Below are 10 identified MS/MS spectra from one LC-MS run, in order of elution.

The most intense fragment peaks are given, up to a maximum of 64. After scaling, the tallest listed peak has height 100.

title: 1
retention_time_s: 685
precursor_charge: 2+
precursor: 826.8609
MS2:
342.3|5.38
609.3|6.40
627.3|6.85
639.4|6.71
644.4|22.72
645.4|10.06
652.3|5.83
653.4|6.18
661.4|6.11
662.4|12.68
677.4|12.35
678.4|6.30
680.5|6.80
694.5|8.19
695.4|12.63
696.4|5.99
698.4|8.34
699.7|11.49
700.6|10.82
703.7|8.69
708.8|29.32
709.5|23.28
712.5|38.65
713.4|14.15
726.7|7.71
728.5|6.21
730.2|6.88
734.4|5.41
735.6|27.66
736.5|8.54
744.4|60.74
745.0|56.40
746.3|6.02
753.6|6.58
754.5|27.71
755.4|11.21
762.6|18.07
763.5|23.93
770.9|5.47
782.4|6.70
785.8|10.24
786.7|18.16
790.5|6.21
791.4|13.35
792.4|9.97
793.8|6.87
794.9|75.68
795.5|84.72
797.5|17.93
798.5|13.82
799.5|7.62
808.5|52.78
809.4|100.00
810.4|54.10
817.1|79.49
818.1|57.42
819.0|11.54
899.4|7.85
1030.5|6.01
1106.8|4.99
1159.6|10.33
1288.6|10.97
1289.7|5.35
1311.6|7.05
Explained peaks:
b3	342.3
b6	639.4
b12++	708.8
b13++	744.4
b7	754.5
b7 isotope	755.4
y7	899.4
b9	1030.5
b10	1159.6
b11	1288.6
b11 isotope	1289.7
y11	1311.6
Top hit: GKRPAEDM[Oxidation]EEEQAF
ID confidence: very strong, 99%
Molecular formula: C68H105N19O27S | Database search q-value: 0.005 | Protein: Heterogeneous nuclear ribonucleoprotein K (HNRNPK, P61978)

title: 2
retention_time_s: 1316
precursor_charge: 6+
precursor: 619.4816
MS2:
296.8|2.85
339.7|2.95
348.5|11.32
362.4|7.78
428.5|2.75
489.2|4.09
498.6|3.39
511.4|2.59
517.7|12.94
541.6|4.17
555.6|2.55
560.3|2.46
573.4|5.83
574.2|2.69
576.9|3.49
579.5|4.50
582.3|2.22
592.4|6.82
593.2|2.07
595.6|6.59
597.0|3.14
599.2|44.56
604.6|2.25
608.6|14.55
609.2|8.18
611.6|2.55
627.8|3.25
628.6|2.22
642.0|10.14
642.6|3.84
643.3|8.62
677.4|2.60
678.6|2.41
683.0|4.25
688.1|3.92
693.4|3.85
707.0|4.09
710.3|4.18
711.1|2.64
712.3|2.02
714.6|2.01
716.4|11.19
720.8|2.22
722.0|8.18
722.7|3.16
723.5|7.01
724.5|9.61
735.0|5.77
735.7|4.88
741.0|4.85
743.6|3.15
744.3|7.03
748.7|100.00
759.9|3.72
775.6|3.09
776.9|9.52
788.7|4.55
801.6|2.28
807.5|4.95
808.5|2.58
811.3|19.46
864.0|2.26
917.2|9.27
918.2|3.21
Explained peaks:
b4	511.4
b11++	642.0
b19+++	722.0
b6	723.5
y6	807.5
y6 isotope	808.5
y16++	917.2
Top hit: HNMKVLPGMHHPIQMKPADSEKNNAVEDRKLF
ID confidence: strong, 90%
Molecular formula: C161H259N49O46S3 | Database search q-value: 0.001 | Protein: CUGBP Elav-like family member 1 (CELF1, Q92879)

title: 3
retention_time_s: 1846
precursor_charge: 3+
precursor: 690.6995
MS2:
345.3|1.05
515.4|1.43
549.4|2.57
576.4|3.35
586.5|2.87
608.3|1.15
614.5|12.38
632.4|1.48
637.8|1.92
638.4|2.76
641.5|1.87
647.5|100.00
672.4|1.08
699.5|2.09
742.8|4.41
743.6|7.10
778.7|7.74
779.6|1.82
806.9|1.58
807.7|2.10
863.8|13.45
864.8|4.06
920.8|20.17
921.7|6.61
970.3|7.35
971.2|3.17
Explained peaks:
y6	586.5
y7	699.5
b14++	742.8
b15++	778.7
b17++	863.8
b18++	920.8
Top hit: NDSQRQATKDAGVIAGLNVL
ID confidence: strong, 90%
Molecular formula: C86H148N28O31 | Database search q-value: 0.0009

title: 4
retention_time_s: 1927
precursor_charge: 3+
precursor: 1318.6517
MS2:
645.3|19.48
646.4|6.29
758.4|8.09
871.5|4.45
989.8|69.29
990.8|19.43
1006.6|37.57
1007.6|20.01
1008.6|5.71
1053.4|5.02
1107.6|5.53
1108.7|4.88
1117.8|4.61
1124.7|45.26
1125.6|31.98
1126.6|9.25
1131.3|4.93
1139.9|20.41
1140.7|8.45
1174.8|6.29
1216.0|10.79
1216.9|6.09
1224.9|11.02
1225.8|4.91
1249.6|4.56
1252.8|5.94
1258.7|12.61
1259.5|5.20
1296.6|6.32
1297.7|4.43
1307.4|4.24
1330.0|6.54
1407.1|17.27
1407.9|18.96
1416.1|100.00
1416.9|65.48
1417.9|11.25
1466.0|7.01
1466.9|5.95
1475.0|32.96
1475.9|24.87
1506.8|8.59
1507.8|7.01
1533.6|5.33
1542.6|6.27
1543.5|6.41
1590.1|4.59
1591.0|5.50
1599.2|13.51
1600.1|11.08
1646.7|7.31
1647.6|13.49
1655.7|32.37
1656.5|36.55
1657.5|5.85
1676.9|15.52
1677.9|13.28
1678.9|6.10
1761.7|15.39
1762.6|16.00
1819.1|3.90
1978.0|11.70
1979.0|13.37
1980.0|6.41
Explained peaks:
y5	645.3
y5 isotope	646.4
y6	758.4
y7	871.5
y18++	989.8
b8	1006.6
b8 isotope	1007.6
y10-NH3	1107.6
y10-NH3 isotope	1108.7
y10	1124.7
y10 isotope	1125.6
y20++	1139.9
b21++	1224.9
b11	1249.6
b34+++	1258.7
y12	1296.6
y12 isotope	1297.7
b23++	1330.0
b25-H2O++ or b25-NH3++	1407.1
b25++	1416.1
y27++	1475.0
y14	1506.8
y14 isotope	1507.8
b28++	1542.6
b29++	1599.2
b30++	1655.7
b15	1676.9
b15 isotope	1677.9
b32++	1761.7
y18	1978.0
y18 isotope	1979.0
Top hit: KIRHNIEDGSVQLADHYQQNTPIGDGPVLLPDNHY
ID confidence: strong, 90%
Molecular formula: C173H265N51O56 | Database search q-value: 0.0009 | Protein: Green fluorescent protein (GFP, P42212)

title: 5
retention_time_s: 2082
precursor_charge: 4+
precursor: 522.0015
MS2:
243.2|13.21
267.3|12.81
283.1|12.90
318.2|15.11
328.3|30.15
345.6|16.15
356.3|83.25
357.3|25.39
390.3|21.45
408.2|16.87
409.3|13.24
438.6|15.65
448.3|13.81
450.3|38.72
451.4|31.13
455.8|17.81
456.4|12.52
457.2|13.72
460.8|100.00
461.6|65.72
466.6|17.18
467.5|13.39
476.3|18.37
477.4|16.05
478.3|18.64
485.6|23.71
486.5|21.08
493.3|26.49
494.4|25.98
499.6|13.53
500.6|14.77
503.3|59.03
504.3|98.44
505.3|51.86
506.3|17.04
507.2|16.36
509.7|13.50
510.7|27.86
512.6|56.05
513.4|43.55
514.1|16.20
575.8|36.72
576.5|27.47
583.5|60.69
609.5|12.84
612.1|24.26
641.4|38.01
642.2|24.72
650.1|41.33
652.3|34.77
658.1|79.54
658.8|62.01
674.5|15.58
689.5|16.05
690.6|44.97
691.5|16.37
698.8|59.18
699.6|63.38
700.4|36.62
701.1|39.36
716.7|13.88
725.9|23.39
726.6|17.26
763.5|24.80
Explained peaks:
a3	328.3
b3	356.3
b3 isotope	357.3
b4	503.3
y9++	575.8
b10++	583.5
y10++	641.4
y16+++	658.1
b6	689.5
y11++	698.8
b12++	725.9
y12++	763.5
Top hit: IKNFGEDMDDERLKDLF
ID confidence: very strong, 99%
Molecular formula: C91H141N23O31S | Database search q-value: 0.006

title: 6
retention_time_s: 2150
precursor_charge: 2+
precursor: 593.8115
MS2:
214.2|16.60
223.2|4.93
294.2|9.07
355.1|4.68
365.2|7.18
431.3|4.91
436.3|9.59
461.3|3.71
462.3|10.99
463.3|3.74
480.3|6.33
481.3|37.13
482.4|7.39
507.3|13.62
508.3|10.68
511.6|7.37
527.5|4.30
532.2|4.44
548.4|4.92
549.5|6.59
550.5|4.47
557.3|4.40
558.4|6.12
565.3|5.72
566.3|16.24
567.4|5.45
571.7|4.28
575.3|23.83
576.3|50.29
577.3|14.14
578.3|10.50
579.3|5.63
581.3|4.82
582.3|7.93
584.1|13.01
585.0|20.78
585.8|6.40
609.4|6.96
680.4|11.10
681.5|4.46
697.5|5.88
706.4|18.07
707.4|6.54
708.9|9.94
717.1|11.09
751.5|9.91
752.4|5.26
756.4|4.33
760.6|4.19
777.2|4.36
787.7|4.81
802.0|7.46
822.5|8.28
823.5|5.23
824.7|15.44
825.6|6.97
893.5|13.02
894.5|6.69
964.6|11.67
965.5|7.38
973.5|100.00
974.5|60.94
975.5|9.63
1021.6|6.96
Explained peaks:
b3	214.2
y2	223.2
y3	294.2
y4	365.2
y5	436.3
b6	481.3
b6 isotope	482.4
y6	507.3
y7	578.3
p-H2O++	585.0
b8	609.4
b9	680.4
b9 isotope	681.5
y9	706.4
y9 isotope	707.4
b10	751.5
b10 isotope	752.4
b11	822.5
b11 isotope	823.5
b12	893.5
b12 isotope	894.5
b13	964.6
b13 isotope	965.5
y12	973.5
y12 isotope	974.5
b14	1021.6
Top hit: AAAPGIGAAAAAAGF
ID confidence: very strong, 99%
Molecular formula: C53H83N15O16 | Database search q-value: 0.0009 | Protein: Insulin receptor substrate 4 (IRS4, O14654)

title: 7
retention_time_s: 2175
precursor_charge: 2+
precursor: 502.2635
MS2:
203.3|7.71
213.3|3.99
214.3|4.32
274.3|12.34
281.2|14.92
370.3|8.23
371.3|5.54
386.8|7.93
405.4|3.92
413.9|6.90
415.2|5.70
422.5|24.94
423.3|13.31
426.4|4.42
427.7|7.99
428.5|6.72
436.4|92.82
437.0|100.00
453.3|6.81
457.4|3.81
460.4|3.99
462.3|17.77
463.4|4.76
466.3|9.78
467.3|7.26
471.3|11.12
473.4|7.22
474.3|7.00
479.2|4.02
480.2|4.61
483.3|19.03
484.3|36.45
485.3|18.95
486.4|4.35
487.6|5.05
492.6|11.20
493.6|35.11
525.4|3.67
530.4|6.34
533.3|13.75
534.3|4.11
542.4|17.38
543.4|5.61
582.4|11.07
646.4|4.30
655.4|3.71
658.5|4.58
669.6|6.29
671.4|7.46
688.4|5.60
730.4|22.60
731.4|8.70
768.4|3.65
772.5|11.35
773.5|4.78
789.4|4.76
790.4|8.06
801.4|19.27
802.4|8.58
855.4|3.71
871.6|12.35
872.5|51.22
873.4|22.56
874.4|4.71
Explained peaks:
y2	203.3
b2	214.3
y3	274.3
y4	405.4
b5-H2O	453.3
y5	462.3
y5 isotope	463.4
b5	471.3
p-H2O++	493.6
b6-NH3	525.4
y6	533.3
y6 isotope	534.3
b6	542.4
b6 isotope	543.4
b7-NH3	582.4
y7	646.4
b8	730.4
b8 isotope	731.4
y9-H2O	772.5
y9	790.4
b9	801.4
b9 isotope	802.4
b10-NH3	855.4
y10-H2O	871.6
b10	872.5
b10 isotope	873.4
Top hit: NVGSLAGMAAL
ID confidence: very strong, 99%
Molecular formula: C42H74N12O14S | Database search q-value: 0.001 | Protein: CUGBP Elav-like family member 1 (CELF1, Q92879)

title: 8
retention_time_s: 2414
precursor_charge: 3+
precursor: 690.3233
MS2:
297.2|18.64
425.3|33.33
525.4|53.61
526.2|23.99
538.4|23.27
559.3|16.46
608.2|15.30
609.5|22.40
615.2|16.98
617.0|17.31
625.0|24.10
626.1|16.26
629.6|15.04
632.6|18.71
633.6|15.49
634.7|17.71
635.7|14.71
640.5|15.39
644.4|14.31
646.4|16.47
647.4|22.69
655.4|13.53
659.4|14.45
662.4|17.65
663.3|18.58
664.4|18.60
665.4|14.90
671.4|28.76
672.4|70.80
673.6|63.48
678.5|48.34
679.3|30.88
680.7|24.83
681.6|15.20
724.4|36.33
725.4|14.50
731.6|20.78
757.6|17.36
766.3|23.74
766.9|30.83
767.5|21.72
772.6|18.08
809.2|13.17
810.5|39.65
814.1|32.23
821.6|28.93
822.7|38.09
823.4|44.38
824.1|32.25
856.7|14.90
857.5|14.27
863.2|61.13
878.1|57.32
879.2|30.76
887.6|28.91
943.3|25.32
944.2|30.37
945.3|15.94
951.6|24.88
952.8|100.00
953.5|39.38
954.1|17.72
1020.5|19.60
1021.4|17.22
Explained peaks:
y2	297.2
y3	425.3
y9++	525.4
y4	538.4
b10++	559.3
y5	609.5
b11++	617.0
b6-H2O	662.4
y6	724.4
y6 isotope	725.4
y14++	821.6
y15++	878.1
y8 or b17++	952.8
b9	1020.5
Top hit: [Acetyl]-NGTLDHPDQPDLDAIKMF
ID confidence: very strong, 99%
Molecular formula: C90H137N23O31S | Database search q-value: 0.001 | Protein: CUGBP Elav-like family member 1 (CELF1, Q92879)

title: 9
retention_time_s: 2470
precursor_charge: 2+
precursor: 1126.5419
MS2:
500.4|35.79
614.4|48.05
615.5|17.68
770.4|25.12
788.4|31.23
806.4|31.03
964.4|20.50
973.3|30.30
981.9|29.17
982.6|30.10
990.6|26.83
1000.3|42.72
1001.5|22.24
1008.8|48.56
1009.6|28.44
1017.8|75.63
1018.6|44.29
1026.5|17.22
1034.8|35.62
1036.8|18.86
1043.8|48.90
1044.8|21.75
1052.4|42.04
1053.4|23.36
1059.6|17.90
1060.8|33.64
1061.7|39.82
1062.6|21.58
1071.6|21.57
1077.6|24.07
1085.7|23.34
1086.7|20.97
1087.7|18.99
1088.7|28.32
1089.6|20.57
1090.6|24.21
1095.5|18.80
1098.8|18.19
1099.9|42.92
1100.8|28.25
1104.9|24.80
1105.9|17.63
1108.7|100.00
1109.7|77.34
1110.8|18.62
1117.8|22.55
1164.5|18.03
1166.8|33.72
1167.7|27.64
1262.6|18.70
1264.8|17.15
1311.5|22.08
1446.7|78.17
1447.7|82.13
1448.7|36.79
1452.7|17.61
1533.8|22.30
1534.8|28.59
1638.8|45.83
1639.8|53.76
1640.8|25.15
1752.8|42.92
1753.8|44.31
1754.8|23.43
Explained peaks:
y5	500.4
y6	614.4
y6 isotope	615.5
b9-H2O	788.4
b9	806.4
b11	990.6
b12-H2O	1059.6
y11-NH3	1071.6
b12	1077.6
y11	1088.7
y11 isotope	1089.6
p-H2O++	1117.8
b13	1164.5
y13	1262.6
y15	1446.7
y15 isotope	1447.7
b16	1452.7
y16	1533.8
b18	1638.8
b18 isotope	1639.8
b19	1752.8
b19 isotope	1753.8
Top hit: SVLTSSGSSPSSSSSNSVNPIASL
ID confidence: strong, 90%
Molecular formula: C91H154N26O40 | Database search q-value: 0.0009 | Protein: CUGBP Elav-like family member 1 (CELF1, Q92879)

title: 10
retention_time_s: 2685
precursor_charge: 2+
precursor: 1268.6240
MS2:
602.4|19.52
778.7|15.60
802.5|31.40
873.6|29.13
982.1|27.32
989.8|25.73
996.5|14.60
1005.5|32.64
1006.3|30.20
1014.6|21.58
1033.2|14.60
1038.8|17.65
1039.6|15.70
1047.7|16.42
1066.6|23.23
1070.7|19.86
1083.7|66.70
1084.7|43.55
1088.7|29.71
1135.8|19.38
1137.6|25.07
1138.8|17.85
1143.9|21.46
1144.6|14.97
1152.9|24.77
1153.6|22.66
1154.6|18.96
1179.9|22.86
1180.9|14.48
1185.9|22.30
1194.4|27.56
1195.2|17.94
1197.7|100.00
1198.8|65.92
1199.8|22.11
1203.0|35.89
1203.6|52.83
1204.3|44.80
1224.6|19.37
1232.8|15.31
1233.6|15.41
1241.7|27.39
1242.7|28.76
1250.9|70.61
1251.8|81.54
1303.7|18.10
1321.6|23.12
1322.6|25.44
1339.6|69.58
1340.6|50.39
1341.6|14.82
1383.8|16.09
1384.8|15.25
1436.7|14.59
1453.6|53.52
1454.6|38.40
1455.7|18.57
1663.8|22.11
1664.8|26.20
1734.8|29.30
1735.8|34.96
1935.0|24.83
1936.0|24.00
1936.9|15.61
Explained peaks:
y6	602.4
y8	802.5
y9	873.6
y11-NH3	1066.6
y11	1083.7
y11 isotope	1084.7
b13	1153.6
b13 isotope	1154.6
y12	1197.7
y12 isotope	1198.8
b15-H2O	1321.6
b15-NH3	1322.6
b15	1339.6
b15 isotope	1340.6
y14	1383.8
y14 isotope	1384.8
b16-NH3	1436.7
b16	1453.6
b16 isotope	1454.6
b18	1663.8
b18 isotope	1664.8
b19	1734.8
b19 isotope	1735.8
b21	1935.0
b21 isotope	1936.0
Top hit: TSSGSSPSSSSSNSVNPIASLGALQTL
ID confidence: strong, 90%
Molecular formula: C103H174N30O44 | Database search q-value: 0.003 | Protein: CUGBP Elav-like family member 1 (CELF1, Q92879)

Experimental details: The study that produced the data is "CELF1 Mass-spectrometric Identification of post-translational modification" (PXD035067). organism=Homo sapiens. GFP-trap immunoprecipitation of GFP-CELF1, SDS-PAGE gel excision (50-120 kDa), trypsin or chymotrypsin digestion; nano-LC C18 45 min gradient, Orbitrap Fusion Lumos DDA top 30, CID ion trap MS/MS; Mascot search with phospho and GlyGly modifications. Experimental condition: strain: MCF-10A; material: cells, GFP-CELF1 immunoprecipitate gel band; genotype: overexpression of GFP-tagged wild-type CELF1; extract: chymotrypsin digest. Proteins were digested with chymotrypsin. The spectra come from Orbitrap Fusion Lumos, and fragmentation was by CID. Fragment tolerance: 0.5 m/z.